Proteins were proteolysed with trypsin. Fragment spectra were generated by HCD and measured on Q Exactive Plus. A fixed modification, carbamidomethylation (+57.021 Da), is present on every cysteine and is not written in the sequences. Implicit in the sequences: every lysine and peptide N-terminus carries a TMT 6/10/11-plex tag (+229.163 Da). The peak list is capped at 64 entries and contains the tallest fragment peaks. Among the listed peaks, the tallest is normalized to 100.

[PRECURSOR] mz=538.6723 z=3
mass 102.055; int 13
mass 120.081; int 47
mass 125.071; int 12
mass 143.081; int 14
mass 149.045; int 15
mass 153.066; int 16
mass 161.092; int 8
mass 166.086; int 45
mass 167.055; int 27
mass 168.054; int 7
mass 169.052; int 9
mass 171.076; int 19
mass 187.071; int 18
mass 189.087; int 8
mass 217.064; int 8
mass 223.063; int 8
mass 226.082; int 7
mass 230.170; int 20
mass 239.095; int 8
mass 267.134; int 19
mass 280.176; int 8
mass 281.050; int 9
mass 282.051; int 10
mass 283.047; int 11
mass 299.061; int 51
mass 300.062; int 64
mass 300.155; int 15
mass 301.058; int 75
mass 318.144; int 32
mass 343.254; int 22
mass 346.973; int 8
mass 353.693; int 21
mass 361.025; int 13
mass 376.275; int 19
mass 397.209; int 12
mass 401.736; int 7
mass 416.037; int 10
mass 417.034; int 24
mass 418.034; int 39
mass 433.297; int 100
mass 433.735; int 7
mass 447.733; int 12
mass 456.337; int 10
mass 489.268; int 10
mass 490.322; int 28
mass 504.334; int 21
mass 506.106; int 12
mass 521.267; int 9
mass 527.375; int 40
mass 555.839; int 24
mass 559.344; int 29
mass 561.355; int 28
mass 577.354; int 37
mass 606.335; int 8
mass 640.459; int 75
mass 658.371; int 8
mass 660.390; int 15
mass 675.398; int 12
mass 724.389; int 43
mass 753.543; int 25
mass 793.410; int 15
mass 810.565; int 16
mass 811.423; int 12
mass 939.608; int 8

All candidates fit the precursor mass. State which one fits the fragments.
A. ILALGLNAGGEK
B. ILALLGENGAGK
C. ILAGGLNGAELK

Candidate B.

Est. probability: 99%
Peaks accounted for:
102.055 imm(E)
230.170 intact tag
300.155 int(LGE)
343.254 b1
376.275 y1
433.297 y2
456.337 b2
504.334 y3
527.375 b3
561.355 y4
640.459 b4
658.371 y5-NH3
675.398 y5
753.543 b5
810.565 b6
939.608 b7